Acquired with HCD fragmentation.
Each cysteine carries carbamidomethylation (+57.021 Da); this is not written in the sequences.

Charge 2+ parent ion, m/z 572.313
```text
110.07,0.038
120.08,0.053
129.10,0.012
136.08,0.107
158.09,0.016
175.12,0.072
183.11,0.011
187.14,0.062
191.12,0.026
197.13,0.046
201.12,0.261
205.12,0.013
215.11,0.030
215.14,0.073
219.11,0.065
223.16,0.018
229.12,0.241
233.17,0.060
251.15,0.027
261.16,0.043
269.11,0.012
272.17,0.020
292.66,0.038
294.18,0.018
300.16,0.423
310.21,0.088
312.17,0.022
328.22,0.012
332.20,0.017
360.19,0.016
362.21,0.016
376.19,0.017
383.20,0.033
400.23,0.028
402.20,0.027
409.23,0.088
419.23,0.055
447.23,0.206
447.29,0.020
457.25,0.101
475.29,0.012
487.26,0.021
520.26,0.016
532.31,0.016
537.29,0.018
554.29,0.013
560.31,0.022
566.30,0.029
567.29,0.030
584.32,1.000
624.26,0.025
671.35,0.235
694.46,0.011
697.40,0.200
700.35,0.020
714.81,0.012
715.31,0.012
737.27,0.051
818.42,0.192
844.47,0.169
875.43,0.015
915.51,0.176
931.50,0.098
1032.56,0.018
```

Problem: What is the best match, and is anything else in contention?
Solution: DIAFIPSPQR - 0.99

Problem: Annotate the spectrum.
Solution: 175.12 y(1); 400.23 y(3); 487.26 y(4); 584.32 y(5); 292.66 y(5) 2+; 697.40 y(6); 844.47 y(7); 915.51 y(8); 229.12 b(2); 300.16 b(3); 447.23 b(4); 560.31 b(5); 158.09 y(1)-NH3; 383.20 y(3)-NH3; 566.30 y(5)-H2O; 567.29 y(5)-NH3; 201.12 a(2); 419.23 a(4); 532.31 a(5); 191.12 int. AF-CO; 219.11 int. AF; 233.17 int. FI-CO; 261.16 int. FI; 332.20 int. IAF; 120.08 imm. F